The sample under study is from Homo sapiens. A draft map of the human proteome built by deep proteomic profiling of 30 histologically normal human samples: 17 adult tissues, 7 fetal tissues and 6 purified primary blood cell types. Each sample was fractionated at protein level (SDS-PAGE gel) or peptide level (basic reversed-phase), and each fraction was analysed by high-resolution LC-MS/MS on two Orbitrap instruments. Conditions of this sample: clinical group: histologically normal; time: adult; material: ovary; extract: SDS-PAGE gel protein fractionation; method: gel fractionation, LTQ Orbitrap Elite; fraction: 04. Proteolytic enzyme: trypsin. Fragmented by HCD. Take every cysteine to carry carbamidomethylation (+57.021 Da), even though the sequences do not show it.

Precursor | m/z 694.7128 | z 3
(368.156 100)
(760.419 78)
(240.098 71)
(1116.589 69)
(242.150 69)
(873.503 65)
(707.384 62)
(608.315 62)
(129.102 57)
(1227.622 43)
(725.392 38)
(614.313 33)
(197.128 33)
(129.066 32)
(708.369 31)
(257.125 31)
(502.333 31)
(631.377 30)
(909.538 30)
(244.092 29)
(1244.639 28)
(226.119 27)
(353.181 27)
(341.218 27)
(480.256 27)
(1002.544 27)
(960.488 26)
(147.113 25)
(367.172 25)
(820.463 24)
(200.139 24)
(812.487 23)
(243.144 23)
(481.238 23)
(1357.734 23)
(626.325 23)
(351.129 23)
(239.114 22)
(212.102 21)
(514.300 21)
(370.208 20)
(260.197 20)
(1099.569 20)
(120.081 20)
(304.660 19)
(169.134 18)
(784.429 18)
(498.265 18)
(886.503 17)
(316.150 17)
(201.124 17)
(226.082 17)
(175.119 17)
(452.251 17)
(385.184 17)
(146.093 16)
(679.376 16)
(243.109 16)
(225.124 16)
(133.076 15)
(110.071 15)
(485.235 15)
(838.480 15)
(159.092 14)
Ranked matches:
1) QQQLQVLQNEIEENKLK [0.99]
Modified residues: none | Elemental formula: C89H152N26O31 | Intensity explained: 72% | Protein: Centriolin (CNTRL, Q7Z7A1) | Precursor neutral mass: 2081.117 Da
Assigned peaks: {"147.113": "y1", "260.197": "y2", "502.333": "y4", "631.377": "y5", "760.419": "y6", "873.503": "y7", "1002.544": "y8", "1116.589": "y9", "1244.639": "y10", "1357.734": "y11", "679.376": "y11^2", "257.125": "b2", "385.184": "b3", "498.265": "b4", "626.325": "b5", "725.392": "b6", "838.480": "b7", "129.102": "y1-H2O", "1099.569": "y9-NH3", "1227.622": "y10-NH3", "614.313": "y10-NH3^2", "239.114": "b2-H2O", "240.098": "b2-NH3", "367.172": "b3-H2O", "368.156": "b3-NH3", "480.256": "b4-H2O", "481.238": "b4-NH3", "608.315": "b5-H2O", "707.384": "b6-H2O", "708.369": "b6-NH3", "820.463": "b7-H2O", "226.082": "int. NE-H2O", "242.150": "int. QL", "243.109": "int. QN", "243.144": "int. NK", "244.092": "int. NE", "341.218": "int. LQV", "370.208": "int. QQL", "485.235": "int. LQNE"}